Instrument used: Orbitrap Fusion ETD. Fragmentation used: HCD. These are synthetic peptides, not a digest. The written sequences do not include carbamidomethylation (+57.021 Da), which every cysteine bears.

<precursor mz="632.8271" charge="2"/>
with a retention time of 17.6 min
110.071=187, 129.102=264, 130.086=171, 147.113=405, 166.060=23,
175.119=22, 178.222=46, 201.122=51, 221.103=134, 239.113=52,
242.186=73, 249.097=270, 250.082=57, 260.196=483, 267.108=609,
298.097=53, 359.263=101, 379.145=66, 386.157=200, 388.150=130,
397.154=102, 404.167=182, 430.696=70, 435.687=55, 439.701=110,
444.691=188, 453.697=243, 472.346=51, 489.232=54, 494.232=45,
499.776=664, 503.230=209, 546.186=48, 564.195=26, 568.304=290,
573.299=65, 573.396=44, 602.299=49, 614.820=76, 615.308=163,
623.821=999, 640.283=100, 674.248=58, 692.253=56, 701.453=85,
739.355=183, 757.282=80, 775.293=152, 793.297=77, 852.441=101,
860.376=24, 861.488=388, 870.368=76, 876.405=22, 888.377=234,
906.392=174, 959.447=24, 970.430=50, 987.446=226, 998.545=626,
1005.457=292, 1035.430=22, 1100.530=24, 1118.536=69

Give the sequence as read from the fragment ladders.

A precursor at m/z 632.8271 with charge 2+ means a neutral mass of 1263.640 Da.

y series, read from the C-terminus, beginning at water plus a proton (19.018):
y1 147.113: +128.095 = K
y2 260.196: +113.083 = L/I
y3 359.263: +99.067 = V
y4 472.346: +113.083 = L/I
y5 573.396: +101.050 = T
y6 701.453: +128.057 = Q
y7 861.488: +160.035 = C(+57.02)
y8 998.545: +137.057 = H
Remaining mass between the last y ion and MH+: 266.10 = a gap consistent with E + H

b-ion ladder, read starting at the N-terminus, from a single proton (1.007):
b2 267.108: +266.101 = a gap consistent with E + H
b3 404.167: +137.059 = H
b4 564.195: +160.028 = C(+57.02)
b5 692.253: +128.058 = Q
b6 793.297: +101.044 = T
b7 906.392: +113.095 = L/I
b8 1005.457: +99.065 = V
b9 1118.536: +113.079 = L/I
From the final b ion to the full peptide (MH+, water subtracted): 128.10 = K

Putting the steps together: <gap 266.101>HCQTLVLK. This is not a full sequence. L stands for leucine or isoleucine, which have the same mass.

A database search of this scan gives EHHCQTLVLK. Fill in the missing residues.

- EH: calculated 266.102, observed 266.101
Calculated mass 1263.639 Da; observed 1263.640 Da.

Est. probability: 99%
Matched peaks: 147.11 y1; 260.20 y2; 359.26 y3; 472.35 y4; 573.40 y5; 701.45 y6; 861.49 y7; 998.55 y8; 499.78 y8^2+; 568.30 y9^2+; 267.11 b2; 404.17 b3; 564.20 b4; 692.25 b5; 793.30 b6; 397.15 b6^2+; 906.39 b7; 453.70 b7^2+; 1005.46 b8; 503.23 b8^2+; 1118.54 b9; 129.10 y1-H2O; 130.09 y1-NH3; 242.19 y2-H2O; 249.10 b2-H2O; 386.16 b3-H2O; 546.19 b4-H2O; 674.25 b5-H2O; 775.29 b6-H2O; 388.15 b6-H2O^2+; 888.38 b7-H2O; 444.69 b7-H2O^2+; 987.45 b8-H2O; 494.23 b8-H2O^2+; 1100.53 b9-H2O; 239.11 a2; 623.82 prec-H2O^2+; 298.10 int. HC; 110.07 immonium H